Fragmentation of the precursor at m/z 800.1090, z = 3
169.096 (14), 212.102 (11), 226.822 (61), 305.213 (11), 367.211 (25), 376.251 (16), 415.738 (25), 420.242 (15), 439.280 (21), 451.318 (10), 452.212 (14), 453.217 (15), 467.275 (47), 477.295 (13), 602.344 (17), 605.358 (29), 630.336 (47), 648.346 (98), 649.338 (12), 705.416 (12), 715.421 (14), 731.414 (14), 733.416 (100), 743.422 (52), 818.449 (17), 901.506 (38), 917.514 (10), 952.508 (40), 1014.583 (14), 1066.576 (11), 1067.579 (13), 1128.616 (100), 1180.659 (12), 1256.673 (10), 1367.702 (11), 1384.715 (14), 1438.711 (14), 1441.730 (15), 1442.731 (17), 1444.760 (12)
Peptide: (+304.21)-ATQQPAIQQPNVSGTVWIR
Match confidence: secure, 99%
PTMs: a TMTpro tag on the N-terminus; Chemical formula: C100[13C]7H173N29[15N]2O31; Precursor error: -1.6 ppm; Bonds covered: 11 of 18; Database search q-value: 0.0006; Neutral mass: 2397.305 Da
Peak identities: b4 = 733.416; y10 = 1128.616; y17-H2O++ = 952.508; b6 = 901.506; b3 = 605.358; y7 = 818.449; b1 = 376.251; y6 = 731.414; b7 = 1014.583; internal PA = 169.096; y12 = 1384.715; b2 = 477.295; a4 = 705.416; intact tag = 305.213; internal PN = 212.102; y12-NH3 = 1367.702; y8 = 917.514; y11 = 1256.673

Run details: Digestion was done with trypsin. Spectra were acquired on Orbitrap Fusion Lumos.